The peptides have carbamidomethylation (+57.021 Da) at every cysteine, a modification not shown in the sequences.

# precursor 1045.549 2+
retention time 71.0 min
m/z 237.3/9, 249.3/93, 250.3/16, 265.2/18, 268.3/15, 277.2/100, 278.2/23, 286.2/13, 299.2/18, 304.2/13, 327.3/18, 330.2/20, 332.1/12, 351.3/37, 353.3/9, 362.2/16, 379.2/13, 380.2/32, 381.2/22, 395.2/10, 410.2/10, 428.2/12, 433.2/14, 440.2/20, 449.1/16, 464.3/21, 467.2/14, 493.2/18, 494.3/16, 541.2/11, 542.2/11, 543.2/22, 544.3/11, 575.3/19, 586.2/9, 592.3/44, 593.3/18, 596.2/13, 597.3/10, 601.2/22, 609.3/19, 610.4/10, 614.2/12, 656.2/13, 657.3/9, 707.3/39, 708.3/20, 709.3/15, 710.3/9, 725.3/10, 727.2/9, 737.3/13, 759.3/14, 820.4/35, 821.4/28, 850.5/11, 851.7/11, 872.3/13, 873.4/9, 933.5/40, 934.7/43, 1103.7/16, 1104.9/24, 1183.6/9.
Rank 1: IYYTDSFPGIILDQLGFK 99%
Theoretical neutral mass: 2089.0772 Da; Matched intensity: 44%; Cleavages seen: 11 of 17; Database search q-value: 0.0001; Organism: Bacillus subtilis; Precursor neutral mass: 2089.083 Da
Fragment ions:
249.3  a2
277.2  b2
351.3  y3
440.2  b3
464.3  y4
541.2  b4
575.3  y5-NH3
592.3  y5
593.3  y5 iso1
656.2  b5
707.3  y6
708.3  y6 iso1
725.3  b6-H2O
820.4  y7
872.3  b7-H2O
933.5  y8
1103.7  y10
1183.6  y11-NH3

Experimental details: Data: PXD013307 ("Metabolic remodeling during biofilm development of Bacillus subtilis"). The material is from Bacillus subtilis subsp. subtilis NCIB 3610 = ATCC 6051 = DSM 10. The sample: strain: NCIB 3610; material: pellicle biofilm cells; time: 28 h. Proteins were cut into peptides with trypsin. MS/MS fragmentation: HCD. The fragment scans are low resolution (about ±0.5 m/z).